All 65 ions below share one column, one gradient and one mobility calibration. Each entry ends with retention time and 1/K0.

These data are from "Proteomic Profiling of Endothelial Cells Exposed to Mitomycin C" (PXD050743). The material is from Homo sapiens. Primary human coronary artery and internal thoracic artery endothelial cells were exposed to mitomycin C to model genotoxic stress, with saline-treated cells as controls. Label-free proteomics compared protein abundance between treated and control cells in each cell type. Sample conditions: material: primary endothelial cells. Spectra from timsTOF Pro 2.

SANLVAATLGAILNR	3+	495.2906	62.2	0.839
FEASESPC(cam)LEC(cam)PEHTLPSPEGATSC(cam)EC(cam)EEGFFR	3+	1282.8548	44.6	1.132
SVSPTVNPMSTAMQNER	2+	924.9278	28.9	1.103
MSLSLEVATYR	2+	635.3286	40.8	0.941
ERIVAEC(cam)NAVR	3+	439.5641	11.1	0.766
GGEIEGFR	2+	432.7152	15.9	0.803
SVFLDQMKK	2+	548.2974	20.7	0.891
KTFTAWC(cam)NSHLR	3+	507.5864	17.6	0.794
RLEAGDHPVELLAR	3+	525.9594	23.7	0.879
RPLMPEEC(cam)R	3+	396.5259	11.9	0.709
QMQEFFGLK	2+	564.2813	39.9	0.897
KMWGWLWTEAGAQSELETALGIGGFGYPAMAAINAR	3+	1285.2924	63.0	1.202
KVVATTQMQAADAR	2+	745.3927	10.8	1.012
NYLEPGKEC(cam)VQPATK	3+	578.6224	16.1	0.873
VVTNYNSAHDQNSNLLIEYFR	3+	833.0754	47.9	0.955
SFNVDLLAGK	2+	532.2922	41.0	0.857
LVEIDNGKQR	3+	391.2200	10.3	0.750
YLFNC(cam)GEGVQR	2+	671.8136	24.8	0.946
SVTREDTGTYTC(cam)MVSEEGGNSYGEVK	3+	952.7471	24.6	0.995
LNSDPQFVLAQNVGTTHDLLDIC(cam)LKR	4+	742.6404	53.7	0.985
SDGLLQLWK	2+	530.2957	49.7	0.858
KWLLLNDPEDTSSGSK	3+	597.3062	36.2	0.812
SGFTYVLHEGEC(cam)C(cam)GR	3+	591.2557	26.1	0.829
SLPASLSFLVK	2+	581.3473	53.5	0.890
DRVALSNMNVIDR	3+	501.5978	28.6	0.799
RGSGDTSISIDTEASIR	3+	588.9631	23.1	0.889
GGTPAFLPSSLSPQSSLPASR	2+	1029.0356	47.3	1.183
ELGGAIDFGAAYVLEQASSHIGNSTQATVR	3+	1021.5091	59.6	1.062
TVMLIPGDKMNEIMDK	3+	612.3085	43.1	0.829
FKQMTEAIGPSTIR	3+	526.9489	25.4	0.810
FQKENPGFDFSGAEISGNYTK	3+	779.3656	35.5	0.929
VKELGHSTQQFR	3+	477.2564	9.0	0.812
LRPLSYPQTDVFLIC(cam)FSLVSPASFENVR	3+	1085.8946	62.3	1.115
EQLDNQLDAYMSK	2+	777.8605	31.4	1.028
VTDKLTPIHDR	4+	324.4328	11.1	0.712
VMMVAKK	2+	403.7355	8.4	0.754
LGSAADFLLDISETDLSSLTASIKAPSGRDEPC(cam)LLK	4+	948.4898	62.7	1.093
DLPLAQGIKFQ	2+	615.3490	47.6	0.926
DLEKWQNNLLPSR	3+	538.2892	36.2	0.878
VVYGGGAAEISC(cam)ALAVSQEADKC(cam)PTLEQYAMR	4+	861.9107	52.2	1.059
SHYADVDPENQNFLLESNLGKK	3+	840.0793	34.8	1.038
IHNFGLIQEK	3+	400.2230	23.6	0.729
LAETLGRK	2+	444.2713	8.7	0.812
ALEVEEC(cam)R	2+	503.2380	12.2	0.842
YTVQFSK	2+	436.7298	17.1	0.783
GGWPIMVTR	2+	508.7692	38.2	0.800
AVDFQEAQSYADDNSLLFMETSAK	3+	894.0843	53.4	1.071
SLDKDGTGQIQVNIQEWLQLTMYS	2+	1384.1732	62.5	1.397
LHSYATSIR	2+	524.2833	11.4	0.877
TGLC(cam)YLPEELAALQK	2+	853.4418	54.3	1.103
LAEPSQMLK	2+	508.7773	22.8	0.833
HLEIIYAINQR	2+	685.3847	33.8	0.975
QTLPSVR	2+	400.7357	14.2	0.791
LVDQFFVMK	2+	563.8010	46.2	0.878
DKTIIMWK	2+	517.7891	28.3	0.873
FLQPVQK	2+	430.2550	16.0	0.793
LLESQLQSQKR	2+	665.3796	12.7	0.986
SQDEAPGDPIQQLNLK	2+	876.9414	36.0	1.087
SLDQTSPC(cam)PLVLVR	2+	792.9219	42.0	1.040
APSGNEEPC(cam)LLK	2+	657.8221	20.4	0.966
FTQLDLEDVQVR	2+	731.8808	40.8	1.015
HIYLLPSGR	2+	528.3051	25.3	0.877
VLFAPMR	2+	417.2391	31.5	0.771
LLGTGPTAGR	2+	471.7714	13.9	0.809
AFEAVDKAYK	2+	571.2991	14.2	0.919